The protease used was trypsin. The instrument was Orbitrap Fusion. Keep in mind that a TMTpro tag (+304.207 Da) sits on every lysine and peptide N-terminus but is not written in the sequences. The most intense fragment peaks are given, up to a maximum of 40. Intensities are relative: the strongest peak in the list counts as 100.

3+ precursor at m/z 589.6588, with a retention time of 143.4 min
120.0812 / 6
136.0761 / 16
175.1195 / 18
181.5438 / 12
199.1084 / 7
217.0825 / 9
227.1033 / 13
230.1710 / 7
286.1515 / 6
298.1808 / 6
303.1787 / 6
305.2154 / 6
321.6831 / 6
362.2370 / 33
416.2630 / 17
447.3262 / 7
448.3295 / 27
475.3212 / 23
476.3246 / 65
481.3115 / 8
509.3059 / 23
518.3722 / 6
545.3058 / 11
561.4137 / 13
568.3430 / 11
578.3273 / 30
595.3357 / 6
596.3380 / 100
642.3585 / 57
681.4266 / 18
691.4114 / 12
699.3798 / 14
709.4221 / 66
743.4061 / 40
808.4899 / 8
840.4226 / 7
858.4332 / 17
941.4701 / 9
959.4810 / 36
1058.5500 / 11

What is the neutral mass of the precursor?
Take the m/z, subtract 1.00728, multiply what remains by 3, and you get 1765.955 Da.

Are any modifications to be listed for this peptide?
No, nothing to report.

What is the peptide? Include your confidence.
GFSIVTDTPELQR, almost certain

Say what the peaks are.
120.0812 -> immonium F, 175.1195 -> y1, 199.1084 -> int. TP, 217.0825 -> int. TD, 227.1033 -> int. PE, 286.1515 -> y2-NH3, 303.1787 -> y2, 305.2154 -> tag ion, 321.6831 -> y5++, 362.2370 -> b1, 416.2630 -> y3, 481.3115 -> a2, 509.3059 -> b2, 545.3058 -> y4, 568.3430 -> a3, 578.3273 -> b3-H2O, 596.3380 -> b3, 642.3585 -> y5, 681.4266 -> a4, 691.4114 -> b4-H2O, 709.4221 -> b4, 743.4061 -> y6, 808.4899 -> b5, 840.4226 -> y7-H2O, 858.4332 -> y7, 941.4701 -> y8-H2O, 959.4810 -> y8, 1058.5500 -> y9

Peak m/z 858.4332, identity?
Peak m/z 858.4332 -> y7: the last 7 residues (DTPELQR), charge 1+.

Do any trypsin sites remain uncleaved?
The peptide contains none.